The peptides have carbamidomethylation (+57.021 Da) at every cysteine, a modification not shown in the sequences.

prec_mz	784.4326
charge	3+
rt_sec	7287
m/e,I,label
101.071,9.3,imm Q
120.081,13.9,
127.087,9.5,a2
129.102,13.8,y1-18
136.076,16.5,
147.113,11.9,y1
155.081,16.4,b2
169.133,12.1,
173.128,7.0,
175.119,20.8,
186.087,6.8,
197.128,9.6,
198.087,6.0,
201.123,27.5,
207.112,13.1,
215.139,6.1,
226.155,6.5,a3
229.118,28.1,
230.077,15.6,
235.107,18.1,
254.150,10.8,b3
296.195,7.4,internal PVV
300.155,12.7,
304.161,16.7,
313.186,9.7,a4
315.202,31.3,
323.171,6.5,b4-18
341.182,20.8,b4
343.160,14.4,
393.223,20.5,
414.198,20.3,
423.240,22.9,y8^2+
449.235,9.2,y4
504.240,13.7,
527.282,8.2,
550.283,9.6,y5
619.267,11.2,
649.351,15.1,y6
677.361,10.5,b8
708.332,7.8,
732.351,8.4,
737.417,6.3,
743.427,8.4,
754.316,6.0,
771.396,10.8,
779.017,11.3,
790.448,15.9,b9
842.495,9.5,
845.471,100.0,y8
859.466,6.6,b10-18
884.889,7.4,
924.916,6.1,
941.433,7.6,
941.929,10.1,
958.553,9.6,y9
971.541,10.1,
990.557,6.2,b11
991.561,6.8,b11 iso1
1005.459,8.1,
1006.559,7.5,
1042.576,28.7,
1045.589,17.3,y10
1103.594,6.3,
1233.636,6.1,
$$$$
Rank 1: GPVSPPAALSLSTQSLPVVTSSQK - 0.99
Chemical formula: C103H175N27O35
Calculated monoisotopic mass: 2350.2744 Da
Explained intensity: 41%
Backbone bonds with an ion: 13 of 23
From protein: Nascent polypeptide-associated complex subunit alpha, muscle-specific form (NACA, E9PAV3)
Species: Homo sapiens
Measured neutral mass: 2350.276 Da
Residues whose order the peaks leave open: G1-P2, P5-A8, S10-L11, S12-Q14, P17-V18, S21-Q23

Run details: In terms of species, the sample is from Homo sapiens. Sample details: method: strong cation exchange fractionation; extract: strong cation exchange peptide fraction; fraction: SCX fraction 3. Protease used: trypsin. These are HCD spectra.